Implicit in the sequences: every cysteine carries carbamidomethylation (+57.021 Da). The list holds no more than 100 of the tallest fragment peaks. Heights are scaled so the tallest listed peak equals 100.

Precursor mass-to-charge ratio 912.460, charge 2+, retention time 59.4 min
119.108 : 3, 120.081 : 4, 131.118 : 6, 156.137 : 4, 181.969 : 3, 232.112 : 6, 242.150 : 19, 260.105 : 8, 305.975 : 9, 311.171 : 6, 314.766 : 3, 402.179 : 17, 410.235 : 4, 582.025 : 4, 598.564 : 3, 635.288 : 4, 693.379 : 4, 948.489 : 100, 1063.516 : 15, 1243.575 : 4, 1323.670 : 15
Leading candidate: LQCVFLDPASAGIGYGR (prob. 90%)
Calculated monoisotopic mass: 1822.9036 Da
Share of listed intensity explained: 76%
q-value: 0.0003
Source protein: Rho GTPase-activating protein 35 (ARHGAP35, Q9NRY4)
Organism: Homo sapiens
Measured neutral mass: 1822.905 Da
Residues whose order the peaks leave open: L1-Q2, F5-L6, P8-R17
Ions assigned:
- 948.489: y10
- 242.150: b2
- 402.179: b3
- 1063.516: y11
- 1323.670: y13
- 260.105: internal CV
- 232.112: internal CV-CO
- 120.081: Imm-F

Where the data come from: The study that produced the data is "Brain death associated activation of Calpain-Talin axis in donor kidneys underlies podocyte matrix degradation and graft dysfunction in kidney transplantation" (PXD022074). The sample under study is from Homo sapiens. Conditions of this sample: run type: fraction series; material: kidney cortex biopsy, pooled; fraction: gel slice 05. Digest: trypsin. The experiment used Q Exactive HF as its mass spectrometer.